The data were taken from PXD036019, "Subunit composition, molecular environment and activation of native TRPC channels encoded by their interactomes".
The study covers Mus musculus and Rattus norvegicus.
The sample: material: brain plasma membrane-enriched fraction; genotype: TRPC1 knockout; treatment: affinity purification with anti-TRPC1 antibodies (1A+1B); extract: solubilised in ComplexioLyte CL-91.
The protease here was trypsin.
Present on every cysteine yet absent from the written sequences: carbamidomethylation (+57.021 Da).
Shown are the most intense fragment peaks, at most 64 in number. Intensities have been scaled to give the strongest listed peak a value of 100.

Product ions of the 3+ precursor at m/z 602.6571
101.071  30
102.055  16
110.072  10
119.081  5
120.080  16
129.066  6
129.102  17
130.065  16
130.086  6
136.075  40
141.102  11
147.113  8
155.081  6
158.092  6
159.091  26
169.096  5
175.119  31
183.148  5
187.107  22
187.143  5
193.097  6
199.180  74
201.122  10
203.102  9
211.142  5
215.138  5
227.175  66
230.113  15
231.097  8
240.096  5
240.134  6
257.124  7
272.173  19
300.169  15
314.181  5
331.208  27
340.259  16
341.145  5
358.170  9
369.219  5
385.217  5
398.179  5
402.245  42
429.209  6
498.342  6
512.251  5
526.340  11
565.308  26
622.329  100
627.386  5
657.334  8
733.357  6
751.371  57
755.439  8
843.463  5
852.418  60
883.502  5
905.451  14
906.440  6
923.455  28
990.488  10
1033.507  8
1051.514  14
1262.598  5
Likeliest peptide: LLLWTQQATEGYAGVR, 0.99
Molecular formula: C82H128N22O24; Calculated monoisotopic mass: 1804.9472 Da; Bonds covered: 13 of 15; Precursor neutral mass: 1804.949 Da
Fragment annotation: y1 at 175.119; y3 at 331.208; y4 at 402.245; y5 at 565.308; y6 at 622.329; y7 at 751.371; y8 at 852.418; y9 at 923.455; y10 at 1051.514; b2 at 227.175; b3 at 340.259; b4 at 526.340; b5 at 627.386; b6 at 755.439; b7 at 883.502; y1-NH3 at 158.092; y3-NH3 at 314.181; y4-NH3 at 385.217; y7-H2O at 733.357; y9-H2O at 905.451; y10-H2O at 1033.507; y12-H2O at 1262.598; a2 at 199.180; a4 at 498.342; int(AG) at 129.066; int(TE-CO) at 203.102; int(TQ) at 230.113; int(TE) at 231.097; int(QQ) at 257.124; int(LW-CO) at 272.173; int(LW) at 300.169; int(TQQ) at 358.170; int(TQQA) at 429.209; immonium Q at 101.071; immonium E at 102.055; immonium Y at 136.075; immonium W at 159.091; y9-H2O 13C at 906.440